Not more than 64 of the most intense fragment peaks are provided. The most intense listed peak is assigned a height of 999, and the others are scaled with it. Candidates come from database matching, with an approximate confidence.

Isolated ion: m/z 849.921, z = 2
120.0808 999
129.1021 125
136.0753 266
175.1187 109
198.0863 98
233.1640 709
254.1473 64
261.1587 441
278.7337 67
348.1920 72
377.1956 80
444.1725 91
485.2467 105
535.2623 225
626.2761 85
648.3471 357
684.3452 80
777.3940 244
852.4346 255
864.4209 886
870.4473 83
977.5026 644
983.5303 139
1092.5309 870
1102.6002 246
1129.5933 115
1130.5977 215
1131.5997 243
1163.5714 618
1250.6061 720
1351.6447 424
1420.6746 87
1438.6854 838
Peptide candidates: {"LFSTSADLSELSAMAR": "99%"}
Modified residues: none | Elemental formula: C72H119N19O26S | Theoretical neutral mass: 1697.8294 Da | Explained intensity: 79% | Cleavages seen: 12 of 15 | Order taken from the database: L1-F2, S12-A13, M14-A15
Marked peaks: Imm-F at 120.0808 | y8 at 864.4209 | y10 at 1092.5309 | y14 at 1438.6854 | y12 at 1250.6061 | a2 at 233.1640 | y9 at 977.5026 | y11 at 1163.5714 | b2 at 261.1587 | y13 at 1351.6447 | y6 at 648.3471 | y7 at 777.3940 | y5 at 535.2623 | y1 at 175.1187 | y14-H2O at 1420.6746 | y3 at 377.1956 | b3 at 348.1920

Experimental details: The digest was prepared with trypsin. Tandem mass spectra were obtained on Q Exactive Plus.